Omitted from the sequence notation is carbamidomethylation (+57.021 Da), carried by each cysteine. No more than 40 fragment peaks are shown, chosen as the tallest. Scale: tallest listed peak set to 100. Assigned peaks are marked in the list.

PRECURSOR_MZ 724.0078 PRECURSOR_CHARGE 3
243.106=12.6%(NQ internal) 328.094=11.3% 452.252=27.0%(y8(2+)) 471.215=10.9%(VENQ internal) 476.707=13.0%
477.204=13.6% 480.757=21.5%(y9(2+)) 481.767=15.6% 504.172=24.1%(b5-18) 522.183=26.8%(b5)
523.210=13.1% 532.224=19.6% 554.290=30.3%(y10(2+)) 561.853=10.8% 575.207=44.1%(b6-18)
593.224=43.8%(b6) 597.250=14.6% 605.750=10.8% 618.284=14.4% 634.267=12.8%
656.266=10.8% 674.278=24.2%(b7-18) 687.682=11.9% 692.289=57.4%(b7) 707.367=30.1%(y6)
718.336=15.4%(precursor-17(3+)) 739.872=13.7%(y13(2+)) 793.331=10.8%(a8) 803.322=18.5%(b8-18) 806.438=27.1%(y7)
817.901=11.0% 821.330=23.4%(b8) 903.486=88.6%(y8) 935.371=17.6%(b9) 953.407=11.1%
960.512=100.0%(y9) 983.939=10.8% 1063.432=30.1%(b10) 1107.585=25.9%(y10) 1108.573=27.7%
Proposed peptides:
1) ESM[Oxidation]SAAVENQFGPVFDQLGK (prob. 99%)
Chemical formula: C94H144N24O33S
Error: -1.5 ppm
Cleavages seen: 10 of 19
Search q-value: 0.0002
From protein: Tapemeasure protein (22, Q9B099)
Position in protein: 163-182
Protein's organism: Mycobacterium phage
Precursor neutral mass: 2169.002 Da

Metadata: The sample analysed here came from Mycobacterium phage Bxb1. Sample details: material: purified phage particles; extract: SDS lysate, S-trap tryptic digest. Peptides were produced with trypsin as the protease. Instrument: timsTOF Pro 2.